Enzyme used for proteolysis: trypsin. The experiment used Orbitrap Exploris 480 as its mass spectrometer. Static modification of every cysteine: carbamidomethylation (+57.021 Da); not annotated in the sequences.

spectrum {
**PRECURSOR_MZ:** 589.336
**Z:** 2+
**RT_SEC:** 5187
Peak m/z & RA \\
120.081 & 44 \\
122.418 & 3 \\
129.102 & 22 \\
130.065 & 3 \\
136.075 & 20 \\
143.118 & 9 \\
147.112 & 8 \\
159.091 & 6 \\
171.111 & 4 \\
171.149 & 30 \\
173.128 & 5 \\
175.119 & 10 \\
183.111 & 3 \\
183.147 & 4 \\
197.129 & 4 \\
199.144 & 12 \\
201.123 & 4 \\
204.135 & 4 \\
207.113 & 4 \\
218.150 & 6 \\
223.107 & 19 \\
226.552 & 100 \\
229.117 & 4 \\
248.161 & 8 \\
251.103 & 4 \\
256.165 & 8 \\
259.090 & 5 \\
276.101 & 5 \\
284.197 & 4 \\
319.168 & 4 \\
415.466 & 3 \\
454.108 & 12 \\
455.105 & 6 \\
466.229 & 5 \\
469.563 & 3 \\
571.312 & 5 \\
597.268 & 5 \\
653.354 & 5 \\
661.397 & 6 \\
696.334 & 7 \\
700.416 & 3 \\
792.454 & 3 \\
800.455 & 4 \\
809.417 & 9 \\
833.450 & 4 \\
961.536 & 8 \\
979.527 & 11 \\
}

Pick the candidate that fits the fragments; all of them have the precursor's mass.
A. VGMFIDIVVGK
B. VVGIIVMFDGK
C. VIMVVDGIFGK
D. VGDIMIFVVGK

B. Matched b and y ions per candidate: 2 for A, 9 for B, 2 for C and 2 for D.

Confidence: 99%
Ion assignments:
120.081 → imm F
129.102 → y1-18
147.112 → y1
171.149 → a2
199.144 → b2
204.135 → y2
256.165 → b3
284.197 → GII internal
466.229 → y4
597.268 → y5
696.334 → y6
809.417 → y7
979.527 → y9